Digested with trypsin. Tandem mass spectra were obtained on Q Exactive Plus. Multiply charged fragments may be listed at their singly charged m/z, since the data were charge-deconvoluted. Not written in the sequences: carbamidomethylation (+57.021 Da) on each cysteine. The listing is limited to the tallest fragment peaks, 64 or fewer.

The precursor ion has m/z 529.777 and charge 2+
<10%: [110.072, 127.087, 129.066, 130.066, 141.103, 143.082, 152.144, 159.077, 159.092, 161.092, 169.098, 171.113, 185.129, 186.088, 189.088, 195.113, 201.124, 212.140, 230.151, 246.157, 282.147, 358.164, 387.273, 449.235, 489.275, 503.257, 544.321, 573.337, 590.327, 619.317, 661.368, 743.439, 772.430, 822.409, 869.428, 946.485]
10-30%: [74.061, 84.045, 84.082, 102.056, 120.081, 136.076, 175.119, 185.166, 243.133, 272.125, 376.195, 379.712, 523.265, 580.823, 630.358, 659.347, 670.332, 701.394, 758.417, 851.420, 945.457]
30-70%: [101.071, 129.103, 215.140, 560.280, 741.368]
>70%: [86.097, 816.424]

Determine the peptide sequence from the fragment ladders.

The neutral mass is 1057.539 Da for the 2+ precursor at m/z 529.777.

y ions read from the C-terminal end; the starting point is water plus a proton (19.018):
y1 175.119: +156.101 = R
y3 387.273: +212.154 = tentatively L/I + V, order unknown
y(n) 573.337: +186.064 = tentatively W, or A + D, or E + G, order unknown
y(n) 630.358: +57.021 = G
y(n) 701.394: +71.036 = A
y(n) 816.424: +115.030 = D
y(n) 945.457: +129.033 = E
Spacing between the final y ion and MH+: 113.09 = L/I

From the N-terminus, the b series, with one proton (1.007) as its origin:
b2 243.133: +242.126 = tentatively E + L/I, or K + N, order unknown
b3 358.164: +115.031 = D

Together the steps give LEDAG[186.064][212.154]R, with each open stretch written as its mass. L is written for L/I.

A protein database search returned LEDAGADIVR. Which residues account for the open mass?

- AD: calculated 186.064, observed 186.064
- IV: calculated 212.152, observed 212.154
Whole peptide: calculated 1057.540 Da, measured 1057.539.

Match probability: 99%
Assigned peaks: 86.097 = immonium L/I, 816.424 = y8, 215.140 = a2, 175.119 = y1, 630.358 = y6, 84.045 = immonium E-H2O, 243.133 = b2, 945.457 = y9, 701.394 = y7, 102.056 = immonium E, 573.337 = y5, 358.164 = b3, 387.273 = y3